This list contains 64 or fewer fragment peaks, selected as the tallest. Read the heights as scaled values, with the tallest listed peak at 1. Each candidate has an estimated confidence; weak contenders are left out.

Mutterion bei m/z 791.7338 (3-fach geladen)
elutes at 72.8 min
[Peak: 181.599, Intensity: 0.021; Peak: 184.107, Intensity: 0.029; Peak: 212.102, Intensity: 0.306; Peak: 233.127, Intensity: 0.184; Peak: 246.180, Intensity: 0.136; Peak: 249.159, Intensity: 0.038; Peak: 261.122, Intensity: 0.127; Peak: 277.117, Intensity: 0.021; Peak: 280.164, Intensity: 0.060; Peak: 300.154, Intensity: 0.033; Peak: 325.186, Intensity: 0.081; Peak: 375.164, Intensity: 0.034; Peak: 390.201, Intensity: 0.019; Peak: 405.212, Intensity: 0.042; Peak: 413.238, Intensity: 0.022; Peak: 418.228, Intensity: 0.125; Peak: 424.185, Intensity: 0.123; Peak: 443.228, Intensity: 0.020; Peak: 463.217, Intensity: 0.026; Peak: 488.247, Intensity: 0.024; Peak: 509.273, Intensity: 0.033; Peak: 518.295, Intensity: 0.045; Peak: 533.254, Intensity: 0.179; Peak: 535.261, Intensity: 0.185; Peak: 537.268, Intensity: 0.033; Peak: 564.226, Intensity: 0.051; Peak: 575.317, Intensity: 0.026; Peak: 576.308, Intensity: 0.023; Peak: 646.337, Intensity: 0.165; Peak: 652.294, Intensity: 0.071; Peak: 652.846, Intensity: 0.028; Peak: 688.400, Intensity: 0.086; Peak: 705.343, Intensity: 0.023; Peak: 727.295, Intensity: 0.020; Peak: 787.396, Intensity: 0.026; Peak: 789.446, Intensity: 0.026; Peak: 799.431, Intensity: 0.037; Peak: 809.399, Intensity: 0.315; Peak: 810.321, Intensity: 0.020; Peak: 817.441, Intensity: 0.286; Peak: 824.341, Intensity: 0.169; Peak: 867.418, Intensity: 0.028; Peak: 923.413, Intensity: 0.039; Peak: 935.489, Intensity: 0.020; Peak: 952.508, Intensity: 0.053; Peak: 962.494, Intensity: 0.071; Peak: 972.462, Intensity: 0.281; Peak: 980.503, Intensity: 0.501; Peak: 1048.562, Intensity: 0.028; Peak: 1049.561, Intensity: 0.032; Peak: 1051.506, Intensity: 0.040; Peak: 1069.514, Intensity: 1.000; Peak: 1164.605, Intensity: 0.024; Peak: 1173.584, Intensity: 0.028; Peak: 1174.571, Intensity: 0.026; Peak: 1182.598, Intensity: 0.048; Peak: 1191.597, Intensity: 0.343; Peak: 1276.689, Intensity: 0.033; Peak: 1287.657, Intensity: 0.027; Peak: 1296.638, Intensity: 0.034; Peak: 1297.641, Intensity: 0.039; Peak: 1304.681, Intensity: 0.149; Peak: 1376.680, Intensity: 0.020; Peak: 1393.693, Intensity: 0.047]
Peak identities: no ion series assigned
Potential peptides: unknown
Neutral mass: 2372.180 Da

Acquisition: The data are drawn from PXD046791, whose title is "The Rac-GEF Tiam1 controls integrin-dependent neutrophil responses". The specimen is from Mus musculus. Experimental condition: material: neutrophils; treatment: fMLP; bait GST-Rac1-G15A; extract: GST-Rac1-G15A pull-down, high-pH reversed-phase fractions. Digestion of the proteins employed trypsin. Data were collected with HCD fragmentation on Orbitrap Fusion Lumos.